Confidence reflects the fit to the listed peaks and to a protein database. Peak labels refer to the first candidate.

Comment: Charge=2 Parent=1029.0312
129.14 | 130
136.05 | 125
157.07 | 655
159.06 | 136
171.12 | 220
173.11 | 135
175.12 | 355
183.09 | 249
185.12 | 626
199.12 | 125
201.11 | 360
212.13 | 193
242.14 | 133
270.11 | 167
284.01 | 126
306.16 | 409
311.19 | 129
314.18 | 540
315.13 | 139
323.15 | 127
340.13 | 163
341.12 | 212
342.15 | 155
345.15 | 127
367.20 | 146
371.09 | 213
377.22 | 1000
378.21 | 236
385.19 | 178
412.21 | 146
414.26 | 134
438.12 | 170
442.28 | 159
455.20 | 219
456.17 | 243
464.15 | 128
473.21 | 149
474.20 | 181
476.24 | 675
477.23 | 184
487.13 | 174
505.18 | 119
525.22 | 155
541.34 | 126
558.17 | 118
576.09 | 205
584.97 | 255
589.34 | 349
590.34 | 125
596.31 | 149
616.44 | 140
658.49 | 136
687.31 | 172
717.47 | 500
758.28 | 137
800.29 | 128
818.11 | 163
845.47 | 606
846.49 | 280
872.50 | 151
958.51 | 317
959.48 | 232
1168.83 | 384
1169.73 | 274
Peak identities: 377.22 = y3, 476.24 = y4, 157.07 = a2 or y1-18, 185.12 = b2, 845.47 = y7, 314.18 = b3, 717.47 = y6, 306.16 = y2, 1168.83 = y10, 175.12 = y1, 589.34 = y5, 958.51 = y8, 846.49 = y7 isotope, 1169.73 = y10 isotope, 584.97 = y10^2, 378.21 = y3 isotope, 959.48 = y8 isotope, 477.23 = y4 isotope, 385.19 = b4, 442.28 = b5, 525.22 = b6-18, 872.50 = y16^2, 367.20 = b4-18, 414.26 = a5, 800.29 = b8-18, 590.34 = y5 isotope
Best hit: AIEAGTDC(cam)APLLQQIVAMR - 99%
Mods: carbamidomethylation on C8 | Monoisotopic mass: 2056.0445 Da | Intensity explained: 59% | Backbone bonds with an ion: 13 of 18 | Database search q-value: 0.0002

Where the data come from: The study covers Rhizobium sp. Leaf68 and Sphingomonas sp. Leaf257. For digestion, trypsin was used. Data were collected with HCD fragmentation on Orbitrap Fusion. Low-resolution MS/MS; allow 0.5 m/z on fragment masses.